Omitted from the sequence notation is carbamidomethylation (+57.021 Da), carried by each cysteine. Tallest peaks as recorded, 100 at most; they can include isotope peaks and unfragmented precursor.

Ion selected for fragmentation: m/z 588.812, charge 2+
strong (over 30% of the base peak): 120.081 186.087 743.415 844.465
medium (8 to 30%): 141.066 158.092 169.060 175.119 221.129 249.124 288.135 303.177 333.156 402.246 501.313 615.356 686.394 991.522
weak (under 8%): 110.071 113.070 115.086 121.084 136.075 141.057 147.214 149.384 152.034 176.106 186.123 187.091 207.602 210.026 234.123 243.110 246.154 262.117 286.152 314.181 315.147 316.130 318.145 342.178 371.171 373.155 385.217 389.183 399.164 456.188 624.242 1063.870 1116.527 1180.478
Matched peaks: 175.119 (y1 +R) | 246.154 (y2 +A) | 303.177 (y3 +G) | 402.246 (y4 +V) | 501.313 (y5 +V) | 615.356 (y6 +N) | 686.394 (y7 +A) | 743.415 (y8 +G) | 844.465 (y9 +T) | 991.522 (y10 +F) | 186.087 (b2 +AN) | 333.156 (b3 +F) | 286.152 (y3-NH3) | 385.217 (y4-NH3) | 169.060 (b2-NH3) | 315.147 (b3-H2O) | 316.130 (b3-NH3) | 158.092 (a2) | 221.129 (internal FT-CO) | 234.123 (internal NF-CO) | 243.110 (internal GAN) | 249.124 (internal FT) | 262.117 (internal NF) | 342.178 (internal GANV) | 120.081 (Imm-F) | 121.084 (Imm-F 13C) | 187.091 (b2 13C)
Proposed sequence: ANFTGANVVGAR
Match probability: 0.99
Chemical formula: C50H81N17O16 | Calculated monoisotopic mass: 1175.6047 Da | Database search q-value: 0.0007 | Measured neutral mass: 1175.609 Da

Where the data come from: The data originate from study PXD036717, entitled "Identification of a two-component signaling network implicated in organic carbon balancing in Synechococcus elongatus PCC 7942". Sample organism: Synechococcus elongatus PCC 7942 = FACHB-805. Sample details: strain: PCC 7942; material: cells; genotype: sucrose export strain (CscB-SPS); extract: streptavidin-enriched biotinylated proteins; comparison: ManS-APEX2 bait versus parent strain without fusion. enzyme=trypsin. Measured on Q Exactive. Fragment peaks have been charge-reduced to 1+ wherever their charge could be determined.